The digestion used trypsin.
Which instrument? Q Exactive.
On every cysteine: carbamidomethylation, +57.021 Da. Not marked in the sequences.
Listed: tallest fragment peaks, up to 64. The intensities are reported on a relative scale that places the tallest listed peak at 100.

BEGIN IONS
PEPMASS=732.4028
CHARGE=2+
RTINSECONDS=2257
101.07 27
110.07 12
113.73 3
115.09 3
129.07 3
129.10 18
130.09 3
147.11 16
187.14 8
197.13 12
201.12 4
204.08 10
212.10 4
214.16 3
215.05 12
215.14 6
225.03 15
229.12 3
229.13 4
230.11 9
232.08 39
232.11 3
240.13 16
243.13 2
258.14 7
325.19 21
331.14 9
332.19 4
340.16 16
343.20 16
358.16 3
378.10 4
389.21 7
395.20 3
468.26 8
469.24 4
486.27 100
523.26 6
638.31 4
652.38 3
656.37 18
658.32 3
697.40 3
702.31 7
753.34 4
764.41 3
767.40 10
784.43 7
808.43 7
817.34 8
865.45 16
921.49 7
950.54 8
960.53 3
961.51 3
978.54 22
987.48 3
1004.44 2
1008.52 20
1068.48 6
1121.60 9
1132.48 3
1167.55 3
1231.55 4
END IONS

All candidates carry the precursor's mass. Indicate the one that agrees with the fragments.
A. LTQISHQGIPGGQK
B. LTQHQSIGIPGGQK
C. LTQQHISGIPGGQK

A, sequence LTQISHQGIPGGQK. Series b and y, matched ions: 14 for A, 11 for B and 11 for C.

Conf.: almost certain, 99%
Peak labels: 101.07 -> imm. Q, 110.07 -> imm. H, 129.10 -> y1-H2O, 130.09 -> y1-NH3, 147.11 -> y1, 187.14 -> a2, 197.13 -> b2-H2O, 201.12 -> internal IS, 212.10 -> internal PGG, 215.14 -> b2, 230.11 -> internal TQ, 258.14 -> y2-NH3, 325.19 -> b3-H2O, 332.19 -> y3, 340.16 -> internal PGGQ, 343.20 -> b3, 389.21 -> y4, 469.24 -> y5-NH3, 486.27 -> y5, 656.37 -> y7, 767.40 -> y8-NH3, 784.43 -> y8, 808.43 -> b7, 865.45 -> b8, 921.49 -> y9, 950.54 -> a9, 960.53 -> b9-H2O, 961.51 -> b9-NH3, 978.54 -> b9, 1008.52 -> y10, 1121.60 -> y11